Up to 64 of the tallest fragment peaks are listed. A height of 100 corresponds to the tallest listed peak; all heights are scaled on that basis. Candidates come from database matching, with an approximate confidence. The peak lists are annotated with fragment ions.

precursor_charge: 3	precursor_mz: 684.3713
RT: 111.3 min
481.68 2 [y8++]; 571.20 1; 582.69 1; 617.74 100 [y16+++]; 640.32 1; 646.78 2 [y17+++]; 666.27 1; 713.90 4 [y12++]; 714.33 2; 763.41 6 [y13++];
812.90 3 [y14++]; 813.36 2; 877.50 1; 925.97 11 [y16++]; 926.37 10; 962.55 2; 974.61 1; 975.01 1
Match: LSPEVVFDAMPDLIHLVR [high]
Explained intensity: 84% | Cleavages seen: 6 of 17 | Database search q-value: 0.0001 | Measured neutral mass: 2050.092 Da

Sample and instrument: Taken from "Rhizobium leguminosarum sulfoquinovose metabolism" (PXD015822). Biological source: Rhizobium cf. leguminosarum. Sample details: material: whole cell lysate; treatment: sulfoquinovose. The protease used was trypsin. Acquisition: CID on LTQ Orbitrap Elite. Fragment masses are of low resolution, good to about 0.5 m/z.